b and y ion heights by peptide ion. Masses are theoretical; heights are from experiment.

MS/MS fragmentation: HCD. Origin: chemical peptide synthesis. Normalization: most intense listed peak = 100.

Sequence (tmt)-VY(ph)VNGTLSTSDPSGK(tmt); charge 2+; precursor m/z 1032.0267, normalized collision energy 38
329.239	19 = b1
376.276	9 = y1
433.297	10 = y2
520.329	4 = y3
572.268	15 = b2
617.382	100 = y4
671.337	8 = b3
732.409	4 = y5
785.380	10 = b4
819.441	4 = y6
842.401	3 = b5
920.489	3 = y7
943.449	2 = b6
1007.521	6 = y8
1056.533	2 = b7
1120.605	2 = y9
1278.674	2 = y11
1392.717	3 = y12
1446.672	9 = b11
1491.785	1 = y13

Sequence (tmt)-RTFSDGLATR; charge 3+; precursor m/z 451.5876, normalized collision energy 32
175.119	63 = y1
193.639	5 = b1^2
244.163	4 = b2^2
276.167	8 = y2
347.204	44 = y3
361.213	4 = b4^2
418.727	100 = b5^2
447.238	23 = b6^2
460.288	11 = y4
503.780	41 = b7^2
517.309	98 = y5
539.298	49 = b8^2
589.822	19 = b9^2
632.336	31 = y6
719.368	22 = y7
836.446	6 = b5
866.437	11 = y8
893.468	10 = b6
967.484	6 = y9
1006.552	6 = b7

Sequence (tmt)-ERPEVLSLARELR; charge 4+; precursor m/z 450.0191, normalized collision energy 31
175.119	25 = y1
258.161	50 = b2^2
288.203	75 = y2
371.208	25 = b4^2
422.754	25 = y7^2
460.944	25 = b10^3
477.285	25 = b6^2
479.296	100 = y8^2
503.958	75 = b11^3
520.801	100 = b7^2
528.830	75 = y9^2
541.652	25 = b12^3
577.343	50 = b8^2
641.878	50 = y11^2

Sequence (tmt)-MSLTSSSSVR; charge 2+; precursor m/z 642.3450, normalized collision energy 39
175.119	100 = y1
274.187	9 = y2
361.219	43 = y3
448.251	36 = y4
535.283	9 = y5
561.327	29 = b3
622.315	14 = y6
662.374	27 = b4
723.363	16 = y7
749.406	22 = b5
836.447	27 = y8
923.479	58 = y9
1010.503	21 = b8

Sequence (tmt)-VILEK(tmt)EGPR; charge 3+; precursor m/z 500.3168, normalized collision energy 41
175.119	44 = y1
272.172	12 = y2
329.193	100 = y3
329.239	65 = b1
408.250	19 = y5^2
442.323	60 = b2
458.236	9 = y4
472.772	5 = y6^2
521.357	38 = b5^2
529.314	16 = y7^2
555.407	30 = b3
585.879	70 = b6^2
614.389	29 = b7^2
684.449	26 = b4
815.494	6 = y5
944.536	7 = y6
1057.620	10 = y7
1170.704	13 = y8

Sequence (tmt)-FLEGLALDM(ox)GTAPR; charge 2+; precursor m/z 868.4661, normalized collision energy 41
175.119	25 = y1
272.172	35 = y2
343.209	34 = y3
377.239	100 = b1
444.257	7 = y4
490.323	46 = b2
501.278	29 = y5
619.365	50 = b3
648.313	4 = y6
676.387	66 = b4
789.471	59 = b5
860.508	65 = b6
973.592	16 = b7
1088.619	29 = b8

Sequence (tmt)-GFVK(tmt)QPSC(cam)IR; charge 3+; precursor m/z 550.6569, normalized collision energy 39
175.119	62 = y1
287.192	13 = b1
288.203	8 = y2
434.260	26 = b2
445.797	54 = b4^2
448.234	5 = y3
509.826	100 = b5^2
533.328	18 = b3
558.352	5 = b6^2
559.321	15 = y7^2
601.869	33 = b7^2
608.855	10 = y8^2
632.318	41 = y5
681.884	36 = b8^2
682.390	33 = y9^2
738.426	26 = b9^2
760.377	13 = y6

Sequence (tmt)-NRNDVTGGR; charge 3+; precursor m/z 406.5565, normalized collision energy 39
175.119	55 = y1
232.140	6 = y2
250.661	16 = b2^2
289.162	31 = y3
307.682	17 = b3^2
344.213	12 = b1
365.196	100 = b4^2
390.210	86 = y4
437.728	6 = y8^2
465.254	10 = b6^2
489.278	57 = y5
493.764	14 = b7^2
522.275	14 = b8^2
604.305	12 = y6
718.348	12 = y7

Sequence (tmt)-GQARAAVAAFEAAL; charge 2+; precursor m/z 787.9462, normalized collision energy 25
132.102	2 = y1
203.139	5 = y2
274.176	2 = y3
403.219	2 = y4
442.269	2 = b7^2
477.788	4 = b8^2
513.306	6 = b9^2
550.287	1 = y5
586.841	9 = b10^2
651.362	54 = b11^2
686.880	78 = b12^2
713.426	1 = b5
722.399	100 = b13^2
784.463	1 = b6
883.531	3 = b7
954.568	2 = b8
1025.605	3 = b9
1172.674	2 = b10
1301.716	3 = b11
1372.753	1 = b12

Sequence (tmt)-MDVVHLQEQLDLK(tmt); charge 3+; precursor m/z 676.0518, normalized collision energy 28
361.211	2 = b1
376.276	33 = y1
406.220	100 = b5^2
462.762	27 = b6^2
476.238	19 = b2
489.360	50 = y2
526.792	46 = b7^2
575.306	27 = b3
591.313	42 = b8^2
604.387	53 = y3
655.342	40 = b9^2
674.374	97 = b4
676.890	8 = y9^2
711.884	10 = b10^2
717.471	42 = y4
769.398	18 = b11^2
775.959	2 = y11^2
811.433	37 = b5
825.940	2 = b12^2
845.529	28 = y5
924.517	13 = b6
974.572	37 = y6
1052.576	3 = b7
1102.631	23 = y7
1181.619	3 = b8
1215.715	9 = y8
1352.774	1 = y9

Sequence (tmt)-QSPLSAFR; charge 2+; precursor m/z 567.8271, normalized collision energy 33
175.119	100 = y1
322.187	8 = y2
358.229	79 = b1
393.224	8 = y3
445.261	54 = b2
480.257	6 = y4
655.398	34 = b4
690.393	53 = y6
742.430	44 = b5
777.425	78 = y7
813.467	83 = b6
960.535	39 = b7

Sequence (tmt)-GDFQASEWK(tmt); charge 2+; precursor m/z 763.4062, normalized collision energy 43
287.192	14 = b1
376.276	41 = y1
402.219	100 = b2
549.287	28 = b3
562.355	32 = y2
677.346	46 = b4
691.398	7 = y3
748.383	19 = b5
778.430	14 = y4
835.415	15 = b6
849.467	10 = y5
964.457	15 = b7
977.525	2 = y6
1124.594	3 = y7
1150.537	2 = b8

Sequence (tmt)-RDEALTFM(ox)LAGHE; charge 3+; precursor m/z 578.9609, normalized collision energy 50
148.060	14 = y1
193.639	15 = b1^2
251.153	62 = b2^2
285.119	76 = y2
315.674	100 = b3^2
342.141	32 = y3
351.193	41 = b4^2
386.271	19 = b1
407.735	45 = b5^2
413.178	16 = y4
458.258	93 = b6^2
501.298	32 = b2
526.262	5 = y5
531.793	70 = b7^2
605.310	10 = b8^2
630.341	24 = b3
701.378	21 = b4
814.462	19 = b5
915.510	24 = b6
1062.578	11 = b7

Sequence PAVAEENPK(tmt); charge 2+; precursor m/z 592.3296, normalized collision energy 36
169.097	72 = b2
268.166	37 = b3
339.203	14 = b4
376.276	22 = y1
468.245	7 = b5
473.328	100 = y2
587.371	24 = y3
716.414	26 = y4
845.457	25 = y5
916.494	34 = y6
1015.562	9 = y7
1086.599	3 = y8